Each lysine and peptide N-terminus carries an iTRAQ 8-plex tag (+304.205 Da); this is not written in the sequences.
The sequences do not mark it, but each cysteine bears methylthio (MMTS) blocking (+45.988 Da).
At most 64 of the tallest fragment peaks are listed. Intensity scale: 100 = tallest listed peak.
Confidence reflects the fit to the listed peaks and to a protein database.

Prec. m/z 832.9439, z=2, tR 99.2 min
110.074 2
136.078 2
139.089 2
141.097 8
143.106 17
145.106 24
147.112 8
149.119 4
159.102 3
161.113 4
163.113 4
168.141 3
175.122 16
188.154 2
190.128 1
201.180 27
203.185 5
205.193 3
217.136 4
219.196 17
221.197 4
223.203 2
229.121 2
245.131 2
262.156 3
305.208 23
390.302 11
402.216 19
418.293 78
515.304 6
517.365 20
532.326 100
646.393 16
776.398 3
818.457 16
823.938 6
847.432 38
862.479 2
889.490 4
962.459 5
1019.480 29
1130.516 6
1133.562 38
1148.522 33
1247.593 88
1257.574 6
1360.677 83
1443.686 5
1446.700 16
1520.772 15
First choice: IVEGDAEDLPFR (99%)
Molecular formula: C67[13C]7H117N18[15N]O24; Monoisotopic mass: 1663.8724 Da; Precursor error: +0.5 ppm; Share of listed intensity explained: 62%; Cleavages seen: 8 of 11; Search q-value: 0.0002; Neutral mass: 1663.873 Da; Order taken from the database: E7-D8, L9-F11
Fragment ions: 175.122 y1 | 245.131 PF internal | 390.302 a1 | 402.216 y3-NH3 | 418.293 b1 | 515.304 y4-NH3 | 517.365 b2 | 532.326 y4 | 776.398 y6 | 818.457 b5 | 823.938 parent-H2O²⁺ | 847.432 y7 | 889.490 b6 | 962.459 y8 | 1019.480 y9 | 1130.516 y10-H2O | 1133.562 b8 | 1148.522 y10 | 1247.593 y11

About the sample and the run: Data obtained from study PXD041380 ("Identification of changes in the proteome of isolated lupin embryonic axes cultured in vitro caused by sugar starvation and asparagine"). The study covers Lupinus albus and Lupinus mutabilis. Experimental condition: material: embryonic axes; time: 96 h in vitro culture; medium: Heller medium. Protease for the digest: trypsin. Acquired on Q Exactive.